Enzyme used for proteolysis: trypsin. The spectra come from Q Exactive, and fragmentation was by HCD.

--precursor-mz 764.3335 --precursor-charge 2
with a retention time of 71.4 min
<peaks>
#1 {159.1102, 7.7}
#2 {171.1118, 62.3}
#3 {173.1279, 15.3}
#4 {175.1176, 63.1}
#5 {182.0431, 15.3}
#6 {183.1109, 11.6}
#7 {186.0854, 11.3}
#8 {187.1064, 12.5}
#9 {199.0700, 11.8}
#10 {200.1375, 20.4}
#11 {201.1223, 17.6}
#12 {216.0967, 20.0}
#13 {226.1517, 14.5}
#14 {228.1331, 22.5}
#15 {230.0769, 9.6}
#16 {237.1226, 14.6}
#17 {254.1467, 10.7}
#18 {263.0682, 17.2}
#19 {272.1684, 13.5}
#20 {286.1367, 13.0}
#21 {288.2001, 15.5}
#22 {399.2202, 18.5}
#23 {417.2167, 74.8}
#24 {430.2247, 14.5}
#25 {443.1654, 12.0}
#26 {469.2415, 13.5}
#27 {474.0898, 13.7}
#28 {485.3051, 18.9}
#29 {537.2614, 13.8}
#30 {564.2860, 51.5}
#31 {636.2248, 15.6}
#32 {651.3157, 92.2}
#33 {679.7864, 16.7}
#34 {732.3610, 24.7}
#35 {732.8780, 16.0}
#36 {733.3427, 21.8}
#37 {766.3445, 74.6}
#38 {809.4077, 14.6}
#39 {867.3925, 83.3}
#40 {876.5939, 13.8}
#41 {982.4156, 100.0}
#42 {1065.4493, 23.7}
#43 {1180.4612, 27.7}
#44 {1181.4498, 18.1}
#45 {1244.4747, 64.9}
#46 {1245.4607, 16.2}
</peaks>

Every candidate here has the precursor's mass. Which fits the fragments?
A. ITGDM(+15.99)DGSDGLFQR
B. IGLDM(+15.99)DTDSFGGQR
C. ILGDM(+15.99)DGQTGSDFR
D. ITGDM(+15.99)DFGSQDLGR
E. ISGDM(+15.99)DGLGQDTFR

Answer: B
Matched b and y fragment ions: 1 for A, 10 for B, 5 for C, 2 for D and 2 for E.

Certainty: very likely
What each peak is:
982.4156 y9
651.3157 y6
867.3925 y8
417.2167 y4
766.3445 y7
1244.4747 y11
175.1176 y1
171.1118 b2
564.2860 y5
1065.4493 y10-CH4SO
399.2202 b4
263.0682 int(DM(+15.99))
286.1367 int(GLD)
186.0854 int(GQ)